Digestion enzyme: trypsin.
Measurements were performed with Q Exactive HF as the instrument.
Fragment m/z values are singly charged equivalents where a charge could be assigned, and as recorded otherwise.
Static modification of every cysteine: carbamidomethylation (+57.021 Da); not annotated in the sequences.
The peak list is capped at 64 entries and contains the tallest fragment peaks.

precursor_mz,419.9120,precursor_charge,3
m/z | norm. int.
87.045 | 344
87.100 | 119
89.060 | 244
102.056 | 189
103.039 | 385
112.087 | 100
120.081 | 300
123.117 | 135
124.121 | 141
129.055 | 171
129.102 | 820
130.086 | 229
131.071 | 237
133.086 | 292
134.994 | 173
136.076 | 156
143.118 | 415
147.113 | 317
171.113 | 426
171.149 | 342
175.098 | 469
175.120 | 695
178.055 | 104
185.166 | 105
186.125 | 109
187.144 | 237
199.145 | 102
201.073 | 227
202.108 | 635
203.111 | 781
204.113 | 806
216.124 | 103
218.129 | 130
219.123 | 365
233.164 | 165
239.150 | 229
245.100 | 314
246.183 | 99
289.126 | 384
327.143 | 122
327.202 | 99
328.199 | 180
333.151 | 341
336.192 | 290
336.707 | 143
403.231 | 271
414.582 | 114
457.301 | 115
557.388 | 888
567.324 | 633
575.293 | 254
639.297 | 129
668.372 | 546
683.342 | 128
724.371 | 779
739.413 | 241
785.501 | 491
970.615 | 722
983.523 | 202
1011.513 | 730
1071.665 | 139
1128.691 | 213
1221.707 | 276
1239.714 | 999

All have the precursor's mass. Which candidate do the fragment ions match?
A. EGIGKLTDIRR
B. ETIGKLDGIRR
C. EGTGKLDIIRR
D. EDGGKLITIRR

Best fit: C
Counting the matched b and y ions gives 3 for A, 2 for B, 8 for C and 2 for D.

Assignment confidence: very strong, 99%
Assigned peaks: 175.120 y1, 557.388 y4, 336.707 y5++, 785.501 y6, 457.301 y7++, 970.615 y8, 1071.665 y9, 1128.691 y10, 328.199 y5-NH3++, 683.342 b7-H2O, 102.056 a1, 112.087 imm. R-NH3